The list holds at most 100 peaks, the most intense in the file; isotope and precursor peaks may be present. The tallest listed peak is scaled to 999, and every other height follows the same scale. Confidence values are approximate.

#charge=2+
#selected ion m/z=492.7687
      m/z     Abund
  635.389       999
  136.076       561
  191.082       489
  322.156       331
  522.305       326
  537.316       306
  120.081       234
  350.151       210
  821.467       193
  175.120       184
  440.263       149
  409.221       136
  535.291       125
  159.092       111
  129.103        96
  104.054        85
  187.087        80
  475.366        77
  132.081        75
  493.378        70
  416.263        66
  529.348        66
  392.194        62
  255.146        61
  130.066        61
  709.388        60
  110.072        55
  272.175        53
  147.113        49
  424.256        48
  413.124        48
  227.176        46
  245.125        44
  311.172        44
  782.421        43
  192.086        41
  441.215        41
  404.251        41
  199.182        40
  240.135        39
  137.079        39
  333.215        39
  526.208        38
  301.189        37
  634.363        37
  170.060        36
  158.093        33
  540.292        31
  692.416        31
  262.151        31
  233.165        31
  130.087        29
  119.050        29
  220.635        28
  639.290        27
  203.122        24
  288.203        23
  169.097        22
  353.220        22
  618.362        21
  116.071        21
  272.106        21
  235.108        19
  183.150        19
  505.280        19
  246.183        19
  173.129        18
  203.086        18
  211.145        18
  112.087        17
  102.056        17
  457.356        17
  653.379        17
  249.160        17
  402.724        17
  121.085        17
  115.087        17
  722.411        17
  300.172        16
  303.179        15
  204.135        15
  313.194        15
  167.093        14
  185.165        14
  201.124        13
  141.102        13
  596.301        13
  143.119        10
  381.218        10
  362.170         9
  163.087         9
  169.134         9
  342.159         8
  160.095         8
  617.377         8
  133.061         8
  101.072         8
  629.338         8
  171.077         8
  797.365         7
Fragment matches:
* 175.120 = y1
* 262.151 = y2
* 409.221 = y3
* 522.305 = y4
* 635.389 = y5
* 821.467 = y6
* 350.151 = b2
* 158.093 = y1-NH3
* 245.125 = y2-NH3
* 392.194 = y3-NH3
* 505.280 = y4-NH3
* 617.377 = y5-H2O
* 618.362 = y5-NH3
* 402.724 = y6-NH3++
* 322.156 = a2
* 199.182 = internal LL-CO
* 227.176 = internal LL
* 235.108 = internal FS
* 272.175 = internal WL-CO
* 300.172 = internal WL
* 112.087 = immonium R-NH3
* 120.081 = immonium F
* 136.076 = immonium Y
* 159.092 = immonium W
* 121.085 = immonium F M+1
* 137.079 = immonium Y M+1
* 160.095 = immonium W M+1
Rank 1: YWLLFSR, very strong, 99%
Modifications: none
Chemical formula: C50H69N11O10
Bond coverage: 6 of 6
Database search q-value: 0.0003
Protein match: UFSP1/2/DUB catalytic domain-containing protein (Tb04.5E12.960, Q580A1)
Species: Trypanosoma brucei
Precursor neutral mass: 983.523 Da
Order not shown by the fragments: none

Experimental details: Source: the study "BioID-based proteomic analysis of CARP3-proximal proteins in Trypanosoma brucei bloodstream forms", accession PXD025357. Taxon: Trypanosoma brucei. Proteins were proteolysed with trypsin. The mass spectrometer used for acquisition was Q Exactive. Fragments with a clear isotope pattern were recalculated as singly charged ions.